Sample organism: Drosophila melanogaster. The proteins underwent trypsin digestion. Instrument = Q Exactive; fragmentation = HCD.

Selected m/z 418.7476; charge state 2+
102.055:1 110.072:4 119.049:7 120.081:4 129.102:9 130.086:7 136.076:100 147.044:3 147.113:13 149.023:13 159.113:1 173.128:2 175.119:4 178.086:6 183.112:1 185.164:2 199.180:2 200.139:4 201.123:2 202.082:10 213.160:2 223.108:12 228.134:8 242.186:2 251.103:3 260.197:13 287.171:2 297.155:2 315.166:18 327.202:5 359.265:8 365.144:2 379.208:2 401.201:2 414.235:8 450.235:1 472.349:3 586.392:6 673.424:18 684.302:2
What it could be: {"YSNIVLK": "99%"}
Mods: none
Chemical formula: C39H65N9O11
Theoretical neutral mass: 835.4804 Da
Bond coverage: 6 of 6
Precursor neutral mass: 835.481 Da
Fragment annotation: immonium Y at 136.076 | y6 at 673.424 | internal-SNI at 315.166 | y1 at 147.113 | y2 at 260.197 | a2 at 223.108 | internal-SN at 202.082 | y1-H2O at 129.102 | internal-SNIV at 414.235 | internal-NI at 228.134 | y3 at 359.265 | y1-NH3 at 130.086 | y5 at 586.392 | internal-NIV at 327.202 | internal-NI-CO at 200.139 | b2 at 251.103 | y4 at 472.349 | internal-IV at 213.160 | y2-H2O at 242.186 | internal-IV-CO at 185.164 | b3 at 365.144 | internal-SNI-H2O at 297.155